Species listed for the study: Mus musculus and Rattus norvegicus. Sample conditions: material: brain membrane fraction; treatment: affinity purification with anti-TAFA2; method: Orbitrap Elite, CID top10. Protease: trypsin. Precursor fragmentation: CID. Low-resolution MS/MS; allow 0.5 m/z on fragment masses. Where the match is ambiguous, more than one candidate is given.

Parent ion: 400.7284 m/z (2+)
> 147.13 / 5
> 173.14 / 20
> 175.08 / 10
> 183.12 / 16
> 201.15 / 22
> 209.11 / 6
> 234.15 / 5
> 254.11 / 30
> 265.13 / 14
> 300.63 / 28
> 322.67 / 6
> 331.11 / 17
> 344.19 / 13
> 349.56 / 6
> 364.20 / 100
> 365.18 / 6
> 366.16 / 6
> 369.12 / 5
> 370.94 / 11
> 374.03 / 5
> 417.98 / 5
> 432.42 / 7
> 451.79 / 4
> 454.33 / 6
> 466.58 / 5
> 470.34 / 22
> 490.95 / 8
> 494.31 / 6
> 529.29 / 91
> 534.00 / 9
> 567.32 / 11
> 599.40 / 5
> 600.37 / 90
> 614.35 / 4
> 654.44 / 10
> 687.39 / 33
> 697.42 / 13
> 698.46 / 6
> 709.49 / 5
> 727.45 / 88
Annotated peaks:
| m/z | ion |
|---|---|
| 147.13 | y1 +K |
| 331.11 | y3 +SP |
| 529.29 | y5 +VV |
| 265.13 | y5++ |
| 600.37 | y6 +A |
| 300.63 | y6++ |
| 201.15 | b2 +EA |
| 470.34 | b5 +AVV |
| 654.44 | b7 +SP |
| 183.12 | b2-H2O |
| 254.11 | b3-H2O |
| 173.14 | a2 |
Best hit: EAAVVSPK (95%)
Molecular formula: C35H61N9O12; Theoretical neutral mass: 799.4440 Da; Share of listed intensity explained: 48%; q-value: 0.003; From protein: Proline-rich protein 11 (Prr11, Q8BHE0); Order taken from the database: E1-A2, S6-P7